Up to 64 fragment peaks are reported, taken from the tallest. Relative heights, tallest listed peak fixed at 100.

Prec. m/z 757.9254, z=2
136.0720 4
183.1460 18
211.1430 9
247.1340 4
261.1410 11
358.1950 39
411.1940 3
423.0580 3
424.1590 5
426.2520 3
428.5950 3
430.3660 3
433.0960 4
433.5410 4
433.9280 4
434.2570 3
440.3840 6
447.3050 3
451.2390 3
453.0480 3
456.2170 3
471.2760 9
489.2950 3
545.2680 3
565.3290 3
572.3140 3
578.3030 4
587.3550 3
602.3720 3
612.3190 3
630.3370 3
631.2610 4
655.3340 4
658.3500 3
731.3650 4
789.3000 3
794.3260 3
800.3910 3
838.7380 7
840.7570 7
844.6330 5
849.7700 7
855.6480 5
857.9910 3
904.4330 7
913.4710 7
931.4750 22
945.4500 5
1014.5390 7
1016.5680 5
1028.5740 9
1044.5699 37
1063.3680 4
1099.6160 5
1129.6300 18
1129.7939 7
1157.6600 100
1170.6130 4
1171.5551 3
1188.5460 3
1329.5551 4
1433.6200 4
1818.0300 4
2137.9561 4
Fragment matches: {"261.1410": "y2", "358.1950": "y3", "471.2760": "y4", "658.3500": "b6", "931.4750": "b9", "1044.5699": "b10", "1157.6600": "b11", "913.4710": "b9-H2O", "1016.5680": "a10", "183.1460": "int LP-CO", "211.1430": "int LP"}
Peptide matches: {"ISVDSRSVSLLPLE": 0.90}
Mods: none | Calculated monoisotopic mass: 1513.8352 Da | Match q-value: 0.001 | Source protein: Interleukin-21 receptor (IL21R, Q9HBE5) | Position in protein: 176-189 | Organism: Homo sapiens | Precursor neutral mass: 1513.836 Da | Order taken from the database: I1-R6, S7-S9, L13-E14

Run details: Sample from Homo sapiens. Conditions of this sample: run type: fraction series; strain: IHW09093; material: HLA-homozygous B lymphoblastoid cells; medium: RPMI with 15% fetal bovine serum and sodium pyruvate; extract: HLA-DQ-bound peptides (SPVL3 antibody affinity eluate); fraction: RP-HPLC fraction 23. Digestion enzyme: none used. MS/MS acquired on TripleTOF 5600.